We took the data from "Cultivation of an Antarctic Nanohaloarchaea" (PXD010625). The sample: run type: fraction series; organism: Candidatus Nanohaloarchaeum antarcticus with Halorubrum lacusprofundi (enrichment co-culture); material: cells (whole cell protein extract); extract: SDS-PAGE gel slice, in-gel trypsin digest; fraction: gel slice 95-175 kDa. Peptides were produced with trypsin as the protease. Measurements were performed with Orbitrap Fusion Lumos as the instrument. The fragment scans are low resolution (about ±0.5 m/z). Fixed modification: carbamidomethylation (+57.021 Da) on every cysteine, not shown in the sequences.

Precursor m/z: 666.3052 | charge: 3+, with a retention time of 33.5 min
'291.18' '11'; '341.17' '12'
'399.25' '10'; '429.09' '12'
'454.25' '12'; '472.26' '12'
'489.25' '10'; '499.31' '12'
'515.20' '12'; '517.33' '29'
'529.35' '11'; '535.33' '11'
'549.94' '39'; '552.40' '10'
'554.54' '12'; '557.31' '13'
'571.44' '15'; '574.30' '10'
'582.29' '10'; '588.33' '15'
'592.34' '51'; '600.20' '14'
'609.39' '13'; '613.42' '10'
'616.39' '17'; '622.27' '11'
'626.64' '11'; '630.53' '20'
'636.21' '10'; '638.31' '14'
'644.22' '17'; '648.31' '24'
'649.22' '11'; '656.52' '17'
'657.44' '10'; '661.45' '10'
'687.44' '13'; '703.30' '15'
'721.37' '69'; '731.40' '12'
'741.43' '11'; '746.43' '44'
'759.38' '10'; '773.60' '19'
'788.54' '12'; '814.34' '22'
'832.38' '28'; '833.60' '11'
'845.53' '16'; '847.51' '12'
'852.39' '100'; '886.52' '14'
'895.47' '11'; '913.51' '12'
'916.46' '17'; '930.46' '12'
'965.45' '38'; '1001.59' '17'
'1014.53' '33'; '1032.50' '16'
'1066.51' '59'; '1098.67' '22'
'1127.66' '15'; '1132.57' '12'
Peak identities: 291.18 [y3 +GSK]; 535.33 [y5 +ED]; 592.34 [y6 +G]; 721.37 [y7 +E]; 852.39 [y8 +M]; 965.45 [y9 +L]; 1066.51 [y10 +T]; 616.39 [b7]; 731.40 [b8 +D]; 832.38 [b9 +T]; 1032.50 [b11 +VT]; 913.51 [b10-H2O]; 1014.53 [b11-H2O]; 489.25 [a6]; 588.33 [a7]; 574.30 [y6-H2O or y11-H2O++]
Candidates, best first:
* SGESGVVDTVTLMEGEDGSK - 0.99
Modifications: none | Mass error: -0.3 ppm | Cleavages seen: 10 of 19 | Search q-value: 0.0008